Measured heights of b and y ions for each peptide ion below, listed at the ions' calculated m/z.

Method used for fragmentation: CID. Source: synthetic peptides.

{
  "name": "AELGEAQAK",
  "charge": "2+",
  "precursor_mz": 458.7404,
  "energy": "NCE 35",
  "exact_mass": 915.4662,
  "mass_to_charge": [147.11, 201.09, 218.15, 314.17, 346.21, 358.70, 371.19, 417.25, 423.22, 500.24, 546.29, 571.27, 603.31, 699.33, 716.39, 770.37],
  "rel_int": [2, 44, 6, 19, 5, 37, 4, 14, 9, 7, 10, 4, 60, 9, 100, 6],
  "annotation": ["y1", "b2", "y2", "b3", "y3", "y7++", "b4", "y4", "y8++", "b5", "y5", "b6", "y6", "b7", "y7", "b8"]
}

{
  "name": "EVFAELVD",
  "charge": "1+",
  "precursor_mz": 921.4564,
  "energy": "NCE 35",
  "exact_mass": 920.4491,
  "mass_to_charge": [447.22, 546.28, 576.27, 689.35, 693.35, 788.42, 792.41],
  "rel_int": [1, 2, 6, 44, 3, 100, 1],
  "annotation": ["b4", "y5", "b5", "b6", "y6", "b7", "y7"]
}

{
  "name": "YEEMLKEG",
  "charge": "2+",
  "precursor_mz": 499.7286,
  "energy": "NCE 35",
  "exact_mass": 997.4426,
  "mass_to_charge": [205.08, 293.11, 333.18, 397.69, 418.20, 422.16, 446.26, 462.21, 553.20, 577.30, 666.28, 706.34, 794.38, 835.39, 923.42],
  "rel_int": [5, 61, 21, 2, 16, 18, 16, 31, 8, 24, 19, 100, 12, 7, 2],
  "annotation": ["y2", "b2", "y3", "b6++", "y7++", "b3", "y4", "b7++", "b4", "y5", "b5", "y6", "b6", "y7", "b7"]
}

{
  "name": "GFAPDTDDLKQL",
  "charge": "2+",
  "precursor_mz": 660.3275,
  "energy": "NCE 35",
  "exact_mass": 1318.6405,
  "mass_to_charge": [205.10, 260.16, 276.13, 388.26, 416.72, 474.24, 488.21, 501.34, 522.76, 530.75, 558.28, 589.26, 594.78, 616.37, 631.82, 704.29, 731.39, 819.32, 832.44, 932.40, 947.47, 1044.52, 1060.49, 1115.56, 1188.55],
  "rel_int": [5, 11, 6, 16, 2, 5, 4, 11, 71, 9, 32, 6, 100, 20, 44, 6, 9, 10, 5, 20, 2, 25, 51, 1, 5],
  "annotation": ["b2", "y2", "b3", "y3", "y7++", "y8++", "b5", "y4", "y9++", "b10++", "y10++", "b6", "b11++", "y5", "y11++", "b7", "y6", "b8", "y7", "b9", "y8", "y9", "b10", "y10", "b11"]
}

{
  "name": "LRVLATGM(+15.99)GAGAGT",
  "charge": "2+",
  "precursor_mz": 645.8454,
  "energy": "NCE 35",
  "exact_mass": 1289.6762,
  "mass_to_charge": [270.19, 305.15, 369.26, 376.18, 429.75, 433.20, 458.26, 482.34, 493.78, 522.29, 553.38, 557.81, 580.24, 586.32, 589.30, 637.26, 654.43, 711.45, 738.31, 809.35, 858.49, 915.51, 922.43, 986.55, 1021.50, 1043.57, 1114.60, 1171.63],
  "rel_int": [5, 6, 5, 2, 2, 7, 5, 34, 2, 14, 38, 45, 5, 37, 6, 100, 18, 5, 23, 23, 19, 6, 5, 40, 8, 14, 12, 4],
  "annotation": ["b2", "y4", "b3", "y5", "b8++", "y6", "b9++", "b4", "b10++", "b11++", "b5", "b12++", "y7", "b13++", "y13++", "y8", "b6", "b7", "y9", "y10", "b8", "b9", "y11", "b10", "y12", "b11", "b12", "b13"]
}

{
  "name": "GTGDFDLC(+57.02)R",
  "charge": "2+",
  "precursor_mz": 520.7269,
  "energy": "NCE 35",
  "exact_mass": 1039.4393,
  "mass_to_charge": [159.08, 175.12, 216.10, 331.12, 335.15, 355.67, 413.18, 441.69, 448.23, 478.19, 492.22, 563.26, 593.22, 706.30, 710.33, 825.36, 866.33, 882.38],
  "rel_int": [10, 10, 41, 28, 37, 10, 14, 34, 42, 27, 14, 83, 14, 10, 100, 49, 7, 84],
  "annotation": ["b2", "y1", "b3", "b4", "y2", "y5++", "y6++", "y7++", "y3", "b5", "y8++", "y4", "b6", "b7", "y5", "y6", "b8", "y7"]
}

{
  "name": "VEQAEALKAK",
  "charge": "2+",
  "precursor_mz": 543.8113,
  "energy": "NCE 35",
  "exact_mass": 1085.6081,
  "mass_to_charge": [218.15, 229.12, 330.21, 346.24, 357.18, 365.73, 428.21, 429.76, 435.24, 459.33, 470.76, 494.28, 530.37, 557.26, 628.29, 659.41, 730.45, 741.38, 858.50, 869.47, 940.51, 987.55],
  "rel_int": [8, 21, 2, 10, 14, 2, 9, 100, 3, 12, 10, 24, 32, 4, 10, 28, 61, 19, 50, 5, 24, 3],
  "annotation": ["y2", "b2", "y6++", "y3", "b3", "y7++", "b4", "y8++", "b8++", "y4", "b9++", "y9++", "y5", "b5", "b6", "y6", "y7", "b7", "y8", "b8", "b9", "y9"]
}

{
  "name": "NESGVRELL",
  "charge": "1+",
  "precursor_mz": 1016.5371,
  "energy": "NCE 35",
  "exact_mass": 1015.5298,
  "mass_to_charge": [487.21, 530.33, 629.40, 643.32, 686.42, 772.36, 773.45, 885.44, 902.49],
  "rel_int": [1, 2, 1, 14, 7, 15, 100, 16, 5],
  "annotation": ["b5", "y4", "y5", "b6", "y6", "b7", "y7", "b8", "y8"]
}

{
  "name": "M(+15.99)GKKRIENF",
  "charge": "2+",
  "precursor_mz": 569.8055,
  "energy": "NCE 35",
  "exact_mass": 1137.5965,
  "mass_to_charge": [205.06, 280.13, 333.16, 403.73, 430.24, 461.25, 467.78, 487.27, 496.29, 522.26, 617.36, 678.36, 730.44, 806.45, 859.48, 934.55, 991.57],
  "rel_int": [3, 10, 3, 2, 28, 7, 15, 50, 100, 5, 8, 16, 3, 27, 13, 2, 3],
  "annotation": ["b2", "y2", "b3", "y6++", "b7++", "b4", "y7++", "b8++", "y8++", "y4", "b5", "y5", "b6", "y6", "b7", "y7", "y8"]
}

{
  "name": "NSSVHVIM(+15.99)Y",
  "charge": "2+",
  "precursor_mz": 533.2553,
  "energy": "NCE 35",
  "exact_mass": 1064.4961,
  "mass_to_charge": [182.08, 202.08, 329.12, 369.20, 388.18, 432.72, 442.72, 476.23, 525.24, 541.27, 624.31, 678.33, 737.39, 777.40, 864.43, 884.43, 951.46],
  "rel_int": [24, 7, 48, 2, 1, 2, 100, 9, 34, 1, 10, 6, 57, 6, 17, 52, 1],
  "annotation": ["y1", "b2", "y2", "b7++", "b4", "y7++", "b8++", "y8++", "b5", "y4", "b6", "y5", "b7", "y6", "y7", "b8", "y8"]
}

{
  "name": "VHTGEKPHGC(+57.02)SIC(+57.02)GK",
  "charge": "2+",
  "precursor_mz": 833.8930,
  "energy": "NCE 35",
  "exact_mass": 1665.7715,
  "mass_to_charge": [237.13, 338.18, 364.16, 477.25, 508.23, 524.25, 564.28, 572.27, 652.34, 665.31, 715.83, 724.31, 732.33, 749.39, 760.84, 781.33, 784.36, 886.45, 918.39, 943.47, 1015.44, 1103.51, 1143.54, 1190.54, 1272.58, 1303.62, 1329.60, 1430.65],
  "rel_int": [6, 9, 14, 4, 1, 22, 9, 2, 35, 5, 54, 6, 10, 2, 16, 34, 22, 20, 12, 5, 100, 6, 21, 2, 2, 18, 22, 25],
  "annotation": ["b2", "b3", "y3", "y4", "y9++", "b5", "y5", "y10++", "b6", "y12++", "y13++", "y6", "b13++", "b7", "b14++", "y7", "y14++", "b8", "y8", "b9", "y9", "b10", "y10", "b11", "y11", "b12", "y12", "y13"]
}

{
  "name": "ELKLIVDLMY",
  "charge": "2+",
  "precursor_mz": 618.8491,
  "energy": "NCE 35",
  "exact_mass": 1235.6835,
  "mass_to_charge": [182.08, 243.13, 313.12, 348.74, 371.23, 426.21, 462.79, 484.31, 497.79, 528.31, 541.23, 554.33, 597.40, 640.30, 696.47, 753.39, 811.49, 866.47, 924.58, 994.56, 1055.62, 1107.65],
  "rel_int": [18, 9, 41, 2, 6, 12, 47, 13, 5, 67, 42, 7, 52, 25, 46, 8, 20, 10, 100, 9, 74, 1],
  "annotation": ["y1", "b2", "y2", "b6++", "b3", "y3", "b8++", "b4", "y8++", "b9++", "y4", "y9++", "b5", "y5", "b6", "y6", "b7", "y7", "b8", "y8", "b9", "y9"]
}

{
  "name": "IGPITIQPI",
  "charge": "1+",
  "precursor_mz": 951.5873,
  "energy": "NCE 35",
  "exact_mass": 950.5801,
  "mass_to_charge": [357.21, 381.25, 482.30, 571.34, 595.38, 723.44, 781.48, 820.49, 838.50],
  "rel_int": [4, 3, 5, 3, 15, 100, 12, 7, 4],
  "annotation": ["y3", "b4", "b5", "y5", "b6", "b7", "y7", "b8", "y8"]
}